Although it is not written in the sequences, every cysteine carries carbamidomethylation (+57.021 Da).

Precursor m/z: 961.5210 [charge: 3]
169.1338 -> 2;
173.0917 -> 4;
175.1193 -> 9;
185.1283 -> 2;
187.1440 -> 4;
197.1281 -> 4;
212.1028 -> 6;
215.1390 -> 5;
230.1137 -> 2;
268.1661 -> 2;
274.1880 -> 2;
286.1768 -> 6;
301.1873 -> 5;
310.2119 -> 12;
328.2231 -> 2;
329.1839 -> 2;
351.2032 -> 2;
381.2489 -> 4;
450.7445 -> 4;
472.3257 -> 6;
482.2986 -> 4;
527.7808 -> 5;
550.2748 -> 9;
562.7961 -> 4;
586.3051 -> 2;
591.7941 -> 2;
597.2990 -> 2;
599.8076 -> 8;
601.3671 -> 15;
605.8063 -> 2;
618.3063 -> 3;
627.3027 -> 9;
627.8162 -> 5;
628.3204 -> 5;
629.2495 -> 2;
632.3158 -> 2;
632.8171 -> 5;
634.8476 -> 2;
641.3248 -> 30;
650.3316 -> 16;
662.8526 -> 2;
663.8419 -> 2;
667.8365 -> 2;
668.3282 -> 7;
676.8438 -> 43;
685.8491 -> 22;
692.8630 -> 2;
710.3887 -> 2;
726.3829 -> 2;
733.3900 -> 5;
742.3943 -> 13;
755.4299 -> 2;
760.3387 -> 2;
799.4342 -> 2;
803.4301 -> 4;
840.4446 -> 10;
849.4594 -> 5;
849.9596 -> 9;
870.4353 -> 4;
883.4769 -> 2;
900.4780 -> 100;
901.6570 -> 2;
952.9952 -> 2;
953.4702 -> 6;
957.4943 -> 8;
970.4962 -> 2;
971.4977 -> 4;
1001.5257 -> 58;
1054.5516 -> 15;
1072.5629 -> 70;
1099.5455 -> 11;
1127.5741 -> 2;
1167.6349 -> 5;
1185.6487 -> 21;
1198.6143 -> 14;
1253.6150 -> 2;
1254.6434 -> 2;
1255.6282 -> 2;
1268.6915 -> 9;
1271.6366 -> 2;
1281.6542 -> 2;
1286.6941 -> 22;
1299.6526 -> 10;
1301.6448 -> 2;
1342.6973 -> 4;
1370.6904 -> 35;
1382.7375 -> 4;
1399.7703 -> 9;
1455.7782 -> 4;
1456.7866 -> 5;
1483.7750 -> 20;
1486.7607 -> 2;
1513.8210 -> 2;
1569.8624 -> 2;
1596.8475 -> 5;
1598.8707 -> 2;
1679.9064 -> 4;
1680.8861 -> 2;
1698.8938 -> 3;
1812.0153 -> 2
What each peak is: 175.1193 (y1 +R), 274.1880 (y2 +V), 472.3257 (y4 +VV), 601.3671 (y5 +E), 301.1873 (y5^2), 803.4301 (y7 +SD), 900.4780 (y8 +P), 450.7445 (y8^2), 1001.5257 (y9 +T), 1072.5629 (y10 +A), 1185.6487 (y11 +L), 1286.6941 (y12 +T), 1399.7703 (y13 +L), 230.1137 (b3 +ASA), 329.1839 (b4 +V), 970.4962 (b9), 1099.5455 (b10 +E), 550.2748 (b10^2), 1198.6143 (b11 +V), 599.8076 (b11^2), 1299.6526 (b12 +T), 650.3316 (b12^2), 1370.6904 (b13 +A), 685.8491 (b13^2), 1483.7750 (b14 +I), 742.3943 (b14^2), 1596.8475 (b15 +L), 849.4594 (b16^2 +T), 1054.5516 (y10-H2O), 527.7808 (y10-H2O^2), 1167.6349 (y11-H2O), 1268.6915 (y12-H2O), 634.8476 (y12-H2O^2), 212.1028 (b3-H2O), 668.3282 (b7-NH3), 953.4702 (b9-NH3), 1281.6542 (b12-H2O), 641.3248 (b12-H2O^2), 676.8438 (b13-H2O^2), 733.3900 (b14-H2O^2), 1679.9064 (b16-H2O), 1680.8861 (b16-NH3), 840.4446 (b16-H2O^2), 1342.6973 (a13), 1455.7782 (a14), 173.0917 (int(TA)), 185.1283 (int(AI)), 187.1440 (int(LT-CO)), 197.1281 (int(LT-H2O)), 215.1390 (int(LT)), 268.1661 (int(TAI-H2O)), 286.1768 (int(TAI)), 310.2119 (int(ILT-H2O)), 328.2231 (int(ILT)), 627.3027 (int(PSDEVV)), 849.9596 (b16^2+i), 1456.7866 (a14+i)
Peptide call: ASAVENLREEVTAILTLATPSDEVVVR 99%
PTMs: none; Chemical formula: C124H212N34O44; Share of listed intensity explained: 87%; Organism: Bdellovibrio bacteriovorus; Order taken from the database: A1-A3, E5-E9, S21-D22

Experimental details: Experimental condition: organism: Bdellovibrio bacteriovorus; material: cells; extract: whole cell extract; method: Q Exactive, HCD, 120 min gradient. Cleavage enzyme: trypsin. The experiment used HCD for fragmentation.